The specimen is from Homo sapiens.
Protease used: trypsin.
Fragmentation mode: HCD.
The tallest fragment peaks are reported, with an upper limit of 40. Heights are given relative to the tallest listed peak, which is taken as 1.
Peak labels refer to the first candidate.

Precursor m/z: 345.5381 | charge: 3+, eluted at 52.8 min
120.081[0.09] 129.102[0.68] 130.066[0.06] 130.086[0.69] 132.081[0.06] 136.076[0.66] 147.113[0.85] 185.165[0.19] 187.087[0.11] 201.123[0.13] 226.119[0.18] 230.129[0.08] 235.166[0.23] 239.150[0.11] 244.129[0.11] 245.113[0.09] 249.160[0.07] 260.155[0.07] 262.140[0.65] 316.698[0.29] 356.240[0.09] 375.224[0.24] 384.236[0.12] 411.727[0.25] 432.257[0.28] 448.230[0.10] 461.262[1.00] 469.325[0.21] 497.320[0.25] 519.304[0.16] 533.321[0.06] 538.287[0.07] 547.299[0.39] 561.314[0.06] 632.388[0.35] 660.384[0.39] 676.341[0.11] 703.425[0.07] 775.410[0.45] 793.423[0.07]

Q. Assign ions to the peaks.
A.
ion	m/z
y1+ +K	147.11
y2+ +D	262.14
y3+ +L	375.22
y4+ +Y	538.29
y7++ +RGA	411.73
y8++ +V	461.26
b5+	497.32
b5++	249.16
b6+ +Y	660.38
y1-H2O+	129.10
y1-NH3+	130.09
y2-H2O+	244.13
y2-NH3+	245.11
a2+	185.17
a5+	469.33
a6+	632.39
VRGA internal	384.24
RGAY internal	448.23
imm. Y	136.08

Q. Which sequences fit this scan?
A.
- LVRGAYLDK (confidence 99%)

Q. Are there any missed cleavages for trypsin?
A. Missed cleavage count: 1; located after R3.

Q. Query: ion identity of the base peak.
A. m/z 461.262 is due to y8++, that is, the last 8 residues (VRGAYLDK), charge 2+.